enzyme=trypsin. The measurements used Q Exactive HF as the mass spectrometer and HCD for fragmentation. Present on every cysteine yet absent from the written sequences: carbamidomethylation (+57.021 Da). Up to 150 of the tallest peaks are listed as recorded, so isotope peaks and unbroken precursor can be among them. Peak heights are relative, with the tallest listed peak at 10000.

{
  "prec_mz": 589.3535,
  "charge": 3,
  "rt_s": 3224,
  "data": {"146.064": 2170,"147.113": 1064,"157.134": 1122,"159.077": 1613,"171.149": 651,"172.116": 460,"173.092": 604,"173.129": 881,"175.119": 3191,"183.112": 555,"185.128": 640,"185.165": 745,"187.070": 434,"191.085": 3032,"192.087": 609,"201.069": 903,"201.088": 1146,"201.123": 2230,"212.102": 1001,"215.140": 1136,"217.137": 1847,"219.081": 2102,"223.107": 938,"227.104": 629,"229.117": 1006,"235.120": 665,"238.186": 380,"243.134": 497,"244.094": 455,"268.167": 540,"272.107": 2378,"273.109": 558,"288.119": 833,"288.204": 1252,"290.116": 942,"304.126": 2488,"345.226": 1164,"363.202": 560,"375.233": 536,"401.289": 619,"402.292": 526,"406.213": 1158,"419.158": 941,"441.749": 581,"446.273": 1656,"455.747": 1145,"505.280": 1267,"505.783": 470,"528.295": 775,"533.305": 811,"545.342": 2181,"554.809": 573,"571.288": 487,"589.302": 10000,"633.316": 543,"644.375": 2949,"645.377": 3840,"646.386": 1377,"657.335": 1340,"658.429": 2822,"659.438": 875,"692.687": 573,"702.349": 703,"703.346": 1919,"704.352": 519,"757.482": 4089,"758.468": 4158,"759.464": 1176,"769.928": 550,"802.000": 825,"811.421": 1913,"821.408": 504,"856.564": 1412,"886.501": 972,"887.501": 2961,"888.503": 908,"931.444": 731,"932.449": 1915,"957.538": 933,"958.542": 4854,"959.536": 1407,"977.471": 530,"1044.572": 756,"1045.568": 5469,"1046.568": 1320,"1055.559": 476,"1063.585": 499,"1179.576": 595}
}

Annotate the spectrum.
  175.119 y1 +R
  375.233 y3 +TV
  446.273 y4 +A
  545.342 y5 +V
  658.429 y6 +L
  757.482 y7 +V
  856.564 y8 +V
  758.468 y14++
  802.000 y15++ +S
  811.421 b7
  406.213 b7++
  455.747 b8++ +V
  505.280 b9++ +V
  554.809 b10++ +V
  290.116 b3-H2O
  657.335 b6-NH3
  223.107 a2
  505.783 b9++ isotope
  659.438 y6 isotope

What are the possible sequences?
YSGLRPHVVVLVATVR (high)
Likely interfering peptide: MSAEINEIIR, charge 2, m/z 588.31; its peaks: b2 219.081, y2 288.204, y3 401.289, b4 419.158, y5 644.375, y7 886.501, y8 957.538, y9 1044.572